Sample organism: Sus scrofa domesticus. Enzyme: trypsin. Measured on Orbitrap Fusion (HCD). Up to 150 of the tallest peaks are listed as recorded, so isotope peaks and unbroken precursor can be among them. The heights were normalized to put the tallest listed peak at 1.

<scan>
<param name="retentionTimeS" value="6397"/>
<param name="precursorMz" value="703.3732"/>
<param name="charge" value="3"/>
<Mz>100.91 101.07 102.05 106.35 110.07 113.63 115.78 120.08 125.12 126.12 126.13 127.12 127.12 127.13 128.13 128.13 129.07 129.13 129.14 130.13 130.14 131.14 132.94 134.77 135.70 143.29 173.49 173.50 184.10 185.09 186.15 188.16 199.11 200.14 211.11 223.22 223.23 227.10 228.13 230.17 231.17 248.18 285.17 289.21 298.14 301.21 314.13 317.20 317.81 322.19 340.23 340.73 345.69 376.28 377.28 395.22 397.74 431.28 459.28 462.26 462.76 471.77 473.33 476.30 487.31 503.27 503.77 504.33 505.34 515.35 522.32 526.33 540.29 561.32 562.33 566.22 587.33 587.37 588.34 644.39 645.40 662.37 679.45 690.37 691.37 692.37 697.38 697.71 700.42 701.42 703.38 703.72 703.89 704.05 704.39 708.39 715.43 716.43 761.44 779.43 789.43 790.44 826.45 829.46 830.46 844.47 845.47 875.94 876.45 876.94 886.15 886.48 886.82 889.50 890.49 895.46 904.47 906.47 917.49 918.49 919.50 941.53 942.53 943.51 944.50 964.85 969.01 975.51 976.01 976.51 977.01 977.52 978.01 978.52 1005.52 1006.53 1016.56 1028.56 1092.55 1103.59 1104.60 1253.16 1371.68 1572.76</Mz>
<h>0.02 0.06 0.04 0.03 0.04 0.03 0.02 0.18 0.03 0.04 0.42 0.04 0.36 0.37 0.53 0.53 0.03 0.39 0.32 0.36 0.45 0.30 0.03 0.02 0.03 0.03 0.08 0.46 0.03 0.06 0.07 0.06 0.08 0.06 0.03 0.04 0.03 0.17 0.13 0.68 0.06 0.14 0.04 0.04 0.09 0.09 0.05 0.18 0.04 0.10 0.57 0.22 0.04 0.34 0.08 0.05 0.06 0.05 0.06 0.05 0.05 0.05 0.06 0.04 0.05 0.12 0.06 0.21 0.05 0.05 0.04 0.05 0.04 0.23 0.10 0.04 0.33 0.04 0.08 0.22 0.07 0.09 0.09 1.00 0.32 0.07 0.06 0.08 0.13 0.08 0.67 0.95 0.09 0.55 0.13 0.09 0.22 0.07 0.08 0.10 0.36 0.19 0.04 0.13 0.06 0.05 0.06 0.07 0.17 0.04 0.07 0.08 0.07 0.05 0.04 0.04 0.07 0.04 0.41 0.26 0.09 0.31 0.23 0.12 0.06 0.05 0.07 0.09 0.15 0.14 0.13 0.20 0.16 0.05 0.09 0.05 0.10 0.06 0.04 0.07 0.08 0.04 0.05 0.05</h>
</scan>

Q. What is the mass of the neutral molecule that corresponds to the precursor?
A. From (m/z − 1.00728) × 3 we get 2107.098 Da.

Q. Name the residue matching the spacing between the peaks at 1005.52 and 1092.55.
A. Taking the difference yields 87.03, in agreement with serine (S), residue mass 87.03.

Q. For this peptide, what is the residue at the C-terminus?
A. Residue: lysine (K).

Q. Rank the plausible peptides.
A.
  (tmt)-SPFEVQVSPEAGM(ox)QK(tmt) (almost certain)

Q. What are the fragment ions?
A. 690.37 b4, 230.17 cleaved tag, 128.13 tag reporter, 128.13 tag reporter, 130.14 tag reporter, 126.13 tag reporter, 917.49 b6, 129.13 tag reporter, 127.13 tag reporter, 789.43 b5, 130.13 tag reporter, 127.12 tag reporter, 376.28 y1, 691.37 b4 M+1, 129.14 tag reporter, 941.53 y7-CH4SO, 131.14 tag reporter, 918.49 b6 M+1, 942.53 y7-CH4SO M+1, 561.32 b3, 644.39 y4-CH4SO, 715.43 y5-CH4SO, 504.33 y2, 790.44 b5 M+1, 317.20 b1, 120.08 immonium F, 503.27 y7++, 779.43 y5, 562.33 b3 M+1, 1016.56 b7, 298.14 internal-PEA, 1005.52 y7, 708.39 y4, 919.50 b6 M+2, 662.37 a4, 377.28 y1 M+1, 761.44 a5, 1104.60 b8 M+1, 1103.59 b8, 692.37 b4 M+2, 645.40 y4-CH4SO M+1, 716.43 y5-CH4SO M+1, 1028.56 y8-CH4SO, 101.07 immonium Q, 503.77 y7++ M+1, 231.17 cleaved tag M+1, 505.34 y2 M+1, 314.13 internal-SPE, 487.31 y2-NH3, 1006.53 y7 M+1, 889.50 a6, 844.47 y6-CH4SO, 102.05 immonium E, 289.21 a1, 1092.55 y8, 587.37 y3-CH4SO, 127.12 tag reporter, 126.12 tag reporter